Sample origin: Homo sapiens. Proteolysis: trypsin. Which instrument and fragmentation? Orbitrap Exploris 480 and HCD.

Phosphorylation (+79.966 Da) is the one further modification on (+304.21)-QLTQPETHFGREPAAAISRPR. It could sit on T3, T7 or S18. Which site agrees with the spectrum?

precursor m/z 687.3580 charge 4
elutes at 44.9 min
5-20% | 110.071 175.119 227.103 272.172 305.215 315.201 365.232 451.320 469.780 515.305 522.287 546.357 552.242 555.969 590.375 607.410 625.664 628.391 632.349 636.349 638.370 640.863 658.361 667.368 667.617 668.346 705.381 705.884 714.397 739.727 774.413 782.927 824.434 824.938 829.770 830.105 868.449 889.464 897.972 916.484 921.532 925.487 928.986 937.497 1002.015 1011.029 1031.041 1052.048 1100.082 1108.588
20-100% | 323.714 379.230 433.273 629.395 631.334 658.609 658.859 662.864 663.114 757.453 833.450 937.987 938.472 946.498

(+304.21)-QLT(+79.97)QPETHFGREPAAAISRPR, modified at T3. The observation of y17³⁺ at 631.334, y15²⁺ at 833.450 and y17²⁺ at 946.498 is consistent with T3 and inconsistent with T7. Ion evidence (y17³⁺ at 631.334, y15²⁺ at 833.450 and y17²⁺ at 946.498) fits T3, not S18.

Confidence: 99%
What each peak is:
  110.071 immonium H
  175.119 y1
  227.103 PE internal
  272.172 y2
  305.215 cleaved tag
  433.273 b1
  469.780 y9²⁺
  515.305 y4
  522.287 y14³⁺
  546.357 b2
  555.969 y15³⁺
  628.391 y5
  629.395 b3-H3PO4
  631.334 y17³⁺
  632.349 y12-NH3²⁺
  640.863 y12²⁺
  662.864 precursor-H3PO4⁴⁺
  663.114 precursor-H3PO4⁴⁺ iso1
  705.884 y13-NH3²⁺
  714.397 y13²⁺
  757.453 b4-H3PO4
  774.413 y14-NH3²⁺
  782.927 y14²⁺
  824.938 y15-NH3²⁺
  833.450 y15²⁺
  889.464 y16-NH3²⁺
  897.972 y16²⁺
  921.532 y9-NH3
  937.497 y17-H2O²⁺
  937.987 y17-NH3²⁺
  946.498 y17²⁺
  1002.015 y18-NH3²⁺
  1011.029 b16-H3PO4²⁺
  1052.048 y19-H3PO4²⁺
  1108.588 y20-H3PO4²⁺